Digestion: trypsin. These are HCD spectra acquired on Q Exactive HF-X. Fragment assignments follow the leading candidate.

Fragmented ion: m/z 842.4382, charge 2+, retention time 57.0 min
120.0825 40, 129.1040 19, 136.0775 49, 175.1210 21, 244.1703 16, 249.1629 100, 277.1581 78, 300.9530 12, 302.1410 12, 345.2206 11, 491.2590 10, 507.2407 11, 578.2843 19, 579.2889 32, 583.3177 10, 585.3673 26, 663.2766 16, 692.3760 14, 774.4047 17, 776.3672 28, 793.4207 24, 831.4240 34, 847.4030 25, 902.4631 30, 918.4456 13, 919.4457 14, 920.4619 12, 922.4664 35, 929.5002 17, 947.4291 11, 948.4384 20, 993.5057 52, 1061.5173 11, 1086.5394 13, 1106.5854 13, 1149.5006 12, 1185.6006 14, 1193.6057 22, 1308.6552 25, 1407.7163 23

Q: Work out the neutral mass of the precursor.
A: Multiplying (m/z − 1.00728) by 2 gives a neutral mass of 1682.862 Da.

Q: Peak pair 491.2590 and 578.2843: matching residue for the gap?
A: Observed difference: 87.0253. Matching residue: serine (S). Residue mass: 87.0320.

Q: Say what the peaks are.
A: {"y2": 244.1703, "y3": 345.2206, "y5": 579.2889, "y6": 692.3760, "y7": 793.4207, "y8": 922.4664, "y9": 993.5057, "y10": 1106.5854, "y11": 1193.6057, "y12": 1308.6552, "y13": 1407.7163, "b2": 277.1581, "b4": 491.2590, "b5": 578.2843, "y1-H2O": 129.1040, "y9-CH4SO": 929.5002, "a2": 249.1629, "int(VDS)": 302.1410, "imm(Y)": 136.0775}

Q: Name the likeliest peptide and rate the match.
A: YIVDSLAETLSM[Oxidation]TPK [very strong, 99%]

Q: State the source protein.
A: TatD family hydrolase (KII88_09495, A0AB35G1M3, Leuconostoc gelidum), residues 233 to 247.

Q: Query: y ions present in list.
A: y2, y3, y5, y6, y7, y8, y9, y10, y11, y12 and y13.

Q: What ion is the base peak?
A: The m/z 249.1629 peak is a2, meaning the first 2 residues (YI), charge 1+, minus CO.